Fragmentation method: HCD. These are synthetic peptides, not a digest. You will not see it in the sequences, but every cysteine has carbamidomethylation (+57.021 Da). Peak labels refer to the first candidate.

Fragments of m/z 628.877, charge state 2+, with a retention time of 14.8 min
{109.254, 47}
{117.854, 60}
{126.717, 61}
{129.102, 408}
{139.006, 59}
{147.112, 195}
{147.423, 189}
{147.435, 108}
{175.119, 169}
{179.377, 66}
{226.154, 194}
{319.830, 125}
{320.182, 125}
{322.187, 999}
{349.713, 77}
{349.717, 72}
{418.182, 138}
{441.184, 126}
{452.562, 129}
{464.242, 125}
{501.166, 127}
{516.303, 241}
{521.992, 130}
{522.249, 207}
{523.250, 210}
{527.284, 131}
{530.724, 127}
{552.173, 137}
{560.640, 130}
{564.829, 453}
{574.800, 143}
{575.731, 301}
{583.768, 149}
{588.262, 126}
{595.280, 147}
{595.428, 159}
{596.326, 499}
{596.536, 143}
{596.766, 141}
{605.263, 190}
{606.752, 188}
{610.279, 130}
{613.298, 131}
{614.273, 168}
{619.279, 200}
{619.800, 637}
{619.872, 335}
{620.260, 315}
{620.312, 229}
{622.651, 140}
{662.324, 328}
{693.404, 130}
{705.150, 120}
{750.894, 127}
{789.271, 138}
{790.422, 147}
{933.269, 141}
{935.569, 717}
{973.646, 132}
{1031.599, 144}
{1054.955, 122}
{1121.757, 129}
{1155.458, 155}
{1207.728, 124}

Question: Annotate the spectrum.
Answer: 175.119 [y1 +R]; 322.187 [y2 +F]; 662.324 [y5 +PQD]; 790.422 [y6 +K]; 1031.599 [y8 +KL]; 516.303 [y8²⁺]; 564.829 [y9²⁺ +P]; 226.154 [b2 +KP]; 595.428 [b5 +KLK]; 935.569 [b8 +PQD]; 619.872 [p-H2O²⁺]

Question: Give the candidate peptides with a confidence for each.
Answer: KPKLKPQDFR 0.99

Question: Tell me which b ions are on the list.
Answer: b2, b5 and b8.

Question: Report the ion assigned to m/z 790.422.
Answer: Assignment for m/z 790.422: y6, i.e. the last 6 residues (KPQDFR), charge 1+.

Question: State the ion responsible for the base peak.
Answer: m/z 322.187, ion y2, the last 2 residues (FR), charge 1+.